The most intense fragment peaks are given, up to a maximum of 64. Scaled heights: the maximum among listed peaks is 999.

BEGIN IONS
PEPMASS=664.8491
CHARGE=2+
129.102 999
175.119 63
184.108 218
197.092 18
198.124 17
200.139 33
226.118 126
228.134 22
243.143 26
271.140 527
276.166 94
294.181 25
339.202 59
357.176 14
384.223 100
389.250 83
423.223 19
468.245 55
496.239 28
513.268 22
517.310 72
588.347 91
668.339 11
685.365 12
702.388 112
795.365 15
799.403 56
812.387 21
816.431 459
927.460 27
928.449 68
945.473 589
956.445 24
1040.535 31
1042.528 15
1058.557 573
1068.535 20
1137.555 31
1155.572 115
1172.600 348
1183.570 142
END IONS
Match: (cam)-VNLENNAQITR
Estimated confidence: favoured, 70%
Measured neutral mass: 1327.684 Da
Explained peaks:
mz,ion
129.102,a1+
175.119,y1+
200.139,int(NL-CO)
228.134,int(NL)
243.143,a2+
271.140,b2+
276.166,y2+
357.176,int(NLE)
384.223,b3+
389.250,y3+
496.239,b4-NH3+
513.268,b4+
517.310,y4+
588.347,y5+
685.365,y6-NH3+
702.388,y6+
795.365,b7-NH3+
799.403,y7-NH3+
812.387,b7+
816.431,y7+
927.460,y8-H2O+
928.449,y8-NH3+
945.473,y8+
1058.557,y9+
1137.555,b10-NH3+
1155.572,y10-NH3+
1172.600,y10+

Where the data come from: The sample was taken from Flavobacterium johnsoniae. Sample details: strain: CJ1827 (streptomycin-resistant derivative of ATCC 17061); material: cell lysate; medium: Casitone Yeast Extract (CYE); extract: anti-GFP co-immunoprecipitation after DSSO cross-linking. Digestion was done with trypsin. The experiment used Q Exactive Plus as its mass spectrometer. Note that fragments of known charge are reported as if singly charged.